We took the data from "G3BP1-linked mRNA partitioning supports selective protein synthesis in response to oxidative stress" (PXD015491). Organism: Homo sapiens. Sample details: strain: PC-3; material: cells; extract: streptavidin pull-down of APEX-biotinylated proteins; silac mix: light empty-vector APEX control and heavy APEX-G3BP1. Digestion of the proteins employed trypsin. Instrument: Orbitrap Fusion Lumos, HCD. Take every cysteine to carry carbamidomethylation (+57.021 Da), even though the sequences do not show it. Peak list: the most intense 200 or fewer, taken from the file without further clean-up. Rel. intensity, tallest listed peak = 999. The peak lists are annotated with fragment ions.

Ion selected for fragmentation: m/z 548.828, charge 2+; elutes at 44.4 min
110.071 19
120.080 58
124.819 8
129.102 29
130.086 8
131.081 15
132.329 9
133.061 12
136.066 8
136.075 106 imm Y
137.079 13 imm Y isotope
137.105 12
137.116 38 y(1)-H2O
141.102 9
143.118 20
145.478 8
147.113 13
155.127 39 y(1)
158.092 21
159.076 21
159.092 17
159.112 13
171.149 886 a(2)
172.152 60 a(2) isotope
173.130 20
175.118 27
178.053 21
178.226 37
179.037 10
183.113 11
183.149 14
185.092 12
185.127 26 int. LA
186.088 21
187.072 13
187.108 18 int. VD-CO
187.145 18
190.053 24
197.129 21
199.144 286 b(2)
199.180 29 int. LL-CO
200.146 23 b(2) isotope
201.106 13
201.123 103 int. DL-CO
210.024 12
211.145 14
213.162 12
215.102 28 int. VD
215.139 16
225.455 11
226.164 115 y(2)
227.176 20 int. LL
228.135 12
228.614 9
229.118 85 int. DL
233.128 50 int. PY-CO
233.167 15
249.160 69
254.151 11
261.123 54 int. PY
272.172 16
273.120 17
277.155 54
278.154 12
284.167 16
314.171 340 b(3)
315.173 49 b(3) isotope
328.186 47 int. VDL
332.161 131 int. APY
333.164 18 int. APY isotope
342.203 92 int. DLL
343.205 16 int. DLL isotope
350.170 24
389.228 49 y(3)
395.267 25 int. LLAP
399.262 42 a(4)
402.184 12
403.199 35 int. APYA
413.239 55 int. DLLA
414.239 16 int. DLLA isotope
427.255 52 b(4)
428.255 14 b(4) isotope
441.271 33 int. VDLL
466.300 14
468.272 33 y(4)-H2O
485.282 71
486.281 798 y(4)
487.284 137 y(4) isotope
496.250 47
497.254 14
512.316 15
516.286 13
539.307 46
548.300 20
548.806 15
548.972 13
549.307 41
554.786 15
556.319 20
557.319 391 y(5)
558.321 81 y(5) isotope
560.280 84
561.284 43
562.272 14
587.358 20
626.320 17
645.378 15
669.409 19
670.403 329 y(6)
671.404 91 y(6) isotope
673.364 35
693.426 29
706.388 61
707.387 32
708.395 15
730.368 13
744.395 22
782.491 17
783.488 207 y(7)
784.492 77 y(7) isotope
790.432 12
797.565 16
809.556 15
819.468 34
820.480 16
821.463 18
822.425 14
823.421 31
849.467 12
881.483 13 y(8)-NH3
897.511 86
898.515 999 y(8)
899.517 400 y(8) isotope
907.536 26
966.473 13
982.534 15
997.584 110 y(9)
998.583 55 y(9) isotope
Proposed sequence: VVDLLAPYAK(+8) [0.99]
Mods: a heavy SILAC label on K10; Chemical formula: C46[13C]6H85N9[15N]2O14; Share of listed intensity explained: 77%; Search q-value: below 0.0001; Source protein: ATP synthase F(1) complex subunit beta, mitochondrial (ATP5F1B, P06576); Position in protein: 189-198; Taxon: Homo sapiens; Observed mass: 1095.641 Da; Stretches of unproven order: none